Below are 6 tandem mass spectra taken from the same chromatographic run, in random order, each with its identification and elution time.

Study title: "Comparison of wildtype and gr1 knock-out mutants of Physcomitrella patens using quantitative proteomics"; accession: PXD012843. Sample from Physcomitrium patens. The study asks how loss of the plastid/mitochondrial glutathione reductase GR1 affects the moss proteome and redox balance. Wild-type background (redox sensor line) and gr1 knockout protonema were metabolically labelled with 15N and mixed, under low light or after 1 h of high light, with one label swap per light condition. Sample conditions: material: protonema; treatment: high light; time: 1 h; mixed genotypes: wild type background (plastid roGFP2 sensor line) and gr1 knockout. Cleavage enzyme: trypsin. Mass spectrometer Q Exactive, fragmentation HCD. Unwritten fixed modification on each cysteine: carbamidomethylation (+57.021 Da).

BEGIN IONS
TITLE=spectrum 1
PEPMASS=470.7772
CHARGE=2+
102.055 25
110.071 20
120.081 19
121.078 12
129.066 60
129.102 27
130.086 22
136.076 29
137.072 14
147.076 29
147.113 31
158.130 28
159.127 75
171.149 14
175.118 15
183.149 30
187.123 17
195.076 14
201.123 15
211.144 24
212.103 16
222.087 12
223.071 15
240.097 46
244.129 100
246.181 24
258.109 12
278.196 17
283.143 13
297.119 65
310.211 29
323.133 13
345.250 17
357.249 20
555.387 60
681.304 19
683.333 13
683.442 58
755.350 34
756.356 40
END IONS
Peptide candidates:
* EQGAPIVVK (0.99)
Peak labels:
y1 147.11
y2 246.18
y3 345.25
y5 555.39
y5 2+ 278.20
y7 683.44
b2 258.11
y1-H2O 129.10
y1-NH3 130.09
b2-H2O 240.10
b3-H2O 297.12
a1 102.06
internal PIV 310.21
Recorded at 65.4 min

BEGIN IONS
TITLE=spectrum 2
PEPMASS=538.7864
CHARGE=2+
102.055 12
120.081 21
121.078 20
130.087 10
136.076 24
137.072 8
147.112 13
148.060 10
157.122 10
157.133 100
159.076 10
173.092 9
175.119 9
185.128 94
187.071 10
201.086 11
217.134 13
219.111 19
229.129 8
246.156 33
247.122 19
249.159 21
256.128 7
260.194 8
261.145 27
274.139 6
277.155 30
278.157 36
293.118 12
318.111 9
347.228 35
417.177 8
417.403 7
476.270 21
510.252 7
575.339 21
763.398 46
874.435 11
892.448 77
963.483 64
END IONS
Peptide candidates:
* IAEGMVESLK (0.99)
Peak labels:
y1 147.11
y2 260.19
y3 347.23
y4 476.27
y5 575.34
y7 763.40
y8 892.45
y9 963.48
b2 185.13
y1-NH3 130.09
y8-H2O 874.44
a2 157.13
internal EG-CO 159.08
internal AE-CO 173.09
internal EG 187.07
internal AE 201.09
internal EGM 318.11
internal EGMV 417.18
imm. E 102.06
Recorded at 100.7 min

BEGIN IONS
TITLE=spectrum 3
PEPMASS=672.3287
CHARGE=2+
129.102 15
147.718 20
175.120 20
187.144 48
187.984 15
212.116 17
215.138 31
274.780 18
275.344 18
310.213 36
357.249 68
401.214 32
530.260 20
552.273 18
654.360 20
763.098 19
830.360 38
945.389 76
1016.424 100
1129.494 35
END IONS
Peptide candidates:
* LTIADGQDEPER (0.99)
Peak labels:
y1 175.12
y3 401.21
y4 530.26
y7 830.36
y8 945.39
y9 1016.42
y10 1129.49
b2 215.14
b3-H2O 310.21
a2 187.14
Recorded at 79.1 min

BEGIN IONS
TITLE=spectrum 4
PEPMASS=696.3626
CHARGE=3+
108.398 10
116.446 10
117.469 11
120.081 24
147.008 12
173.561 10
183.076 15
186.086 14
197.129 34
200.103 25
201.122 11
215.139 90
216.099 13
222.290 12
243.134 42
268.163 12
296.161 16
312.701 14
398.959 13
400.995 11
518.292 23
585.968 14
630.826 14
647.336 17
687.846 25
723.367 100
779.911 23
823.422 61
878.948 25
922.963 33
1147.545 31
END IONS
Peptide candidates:
* ELAQSLANLDEQKEETLR (0.99)
Peak labels:
y4 518.29
y5 647.34
y9 1147.55
y10 2+ 630.83
y11 2+ 687.85
y12 2+ 723.37
y13 2+ 779.91
y14 2+ 823.42
y16 2+ 922.96
b2 243.13
y15-NH3 2+ 878.95
b3-H2O 296.16
a2 215.14
internal AN 186.09
internal AQ 200.10
internal SL 201.12
internal QS 216.10
Recorded at 123.6 min

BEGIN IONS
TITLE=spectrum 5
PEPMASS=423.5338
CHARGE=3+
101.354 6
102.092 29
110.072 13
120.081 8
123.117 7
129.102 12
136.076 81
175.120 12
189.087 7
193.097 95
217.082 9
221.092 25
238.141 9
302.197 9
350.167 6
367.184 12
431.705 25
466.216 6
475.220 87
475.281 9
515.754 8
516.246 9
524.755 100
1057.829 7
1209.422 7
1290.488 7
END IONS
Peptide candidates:
* GYVSEEESGRR (0.99)
Peak labels:
y1 175.12
y4 2+ 238.14
y6 2+ 367.18
y7 2+ 431.71
y8 2+ 475.22
y9 2+ 524.76
b2 221.09
y8-H2O 2+ 466.22
y9-H2O 2+ 515.75
y9-NH3 2+ 516.25
a2 193.10
internal SE-CO 189.09
internal SE 217.08
imm. Y 136.08
Recorded at 34.0 min

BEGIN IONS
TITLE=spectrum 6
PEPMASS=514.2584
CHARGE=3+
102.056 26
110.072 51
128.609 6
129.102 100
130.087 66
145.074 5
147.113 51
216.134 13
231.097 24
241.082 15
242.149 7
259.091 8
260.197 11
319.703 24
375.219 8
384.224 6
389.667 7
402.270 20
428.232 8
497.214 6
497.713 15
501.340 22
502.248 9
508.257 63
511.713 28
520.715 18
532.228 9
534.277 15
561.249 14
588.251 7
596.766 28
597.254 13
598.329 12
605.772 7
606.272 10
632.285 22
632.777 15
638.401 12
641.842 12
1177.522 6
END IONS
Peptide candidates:
* EESKGNEEHVAAIK (0.99)
Peak labels:
y1 147.11
y2 260.20
y4 402.27
y5 501.34
y6 638.40
y6 2+ 319.70
y7 2+ 384.22
y10 2+ 534.28
y11 2+ 598.33
y12 2+ 641.84
y12 3+ 428.23
b2 259.09
b9 2+ 520.72
b11 2+ 605.77
y1-H2O 129.10
y1-NH3 130.09
y7-H2O 2+ 375.22
b2-H2O 241.08
b9-H2O 2+ 511.71
b10-H2O 2+ 561.25
b11-H2O 2+ 596.77
b11-NH3 2+ 597.25
b12-H2O 2+ 632.29
b12-NH3 2+ 632.78
a1 102.06
a2 231.10
prec-H2O 3+ 508.26
internal SK 216.13
internal VAA 242.15
imm. H 110.07
Recorded at 30.5 min